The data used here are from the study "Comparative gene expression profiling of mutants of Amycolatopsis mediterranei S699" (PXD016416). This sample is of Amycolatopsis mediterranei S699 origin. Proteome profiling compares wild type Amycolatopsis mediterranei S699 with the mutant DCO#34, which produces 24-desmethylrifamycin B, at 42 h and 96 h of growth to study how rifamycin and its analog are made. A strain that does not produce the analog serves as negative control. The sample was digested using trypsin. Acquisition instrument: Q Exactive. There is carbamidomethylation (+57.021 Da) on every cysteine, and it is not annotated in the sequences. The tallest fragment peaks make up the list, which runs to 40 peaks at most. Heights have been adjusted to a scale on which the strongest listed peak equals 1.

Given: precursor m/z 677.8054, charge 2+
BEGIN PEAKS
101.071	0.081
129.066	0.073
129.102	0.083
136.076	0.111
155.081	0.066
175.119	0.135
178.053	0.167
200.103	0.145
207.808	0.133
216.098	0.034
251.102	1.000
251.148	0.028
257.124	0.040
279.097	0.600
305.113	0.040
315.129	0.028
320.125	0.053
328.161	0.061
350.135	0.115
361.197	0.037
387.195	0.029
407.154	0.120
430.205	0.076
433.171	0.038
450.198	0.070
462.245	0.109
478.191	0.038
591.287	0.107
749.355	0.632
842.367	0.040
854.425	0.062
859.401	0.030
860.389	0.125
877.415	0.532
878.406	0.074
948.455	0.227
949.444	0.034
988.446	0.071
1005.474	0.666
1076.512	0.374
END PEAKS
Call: DYAGAQASETWR [almost certain]
Modifications: none
Chemical formula: C58H83N17O21
Intensity explained: 86%
Cleavages seen: 9 of 11
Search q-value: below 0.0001
Source protein: Glutamate-1-semialdehyde 2,1-aminomutase (hemL, A0A9R0U5X9)
Protein positions: 369-380
Taxon: Amycolatopsis mediterranei
Measured neutral mass: 1353.596 Da
Residues the ladder does not order: D1-Y2, A7-S8
Peak annotations: 251.10 a2, 1005.47 y9, 749.36 y6, 279.10 b2, 877.42 y7, 1076.51 y10, 948.46 y8, 200.10 int AQ, 175.12 y1, 860.39 y7-NH3, 407.15 b4, 350.14 b3, 136.08 immonium Y, 462.25 y3, 591.29 y4, 101.07 immonium Q, 430.21 y7-H2O 2+, 129.07 int AG, 988.45 y9-NH3, 450.20 a5, 328.16 int AGAQ, 257.12 int GAQ, 478.19 b5, 361.20 y2, 859.40 y7-H2O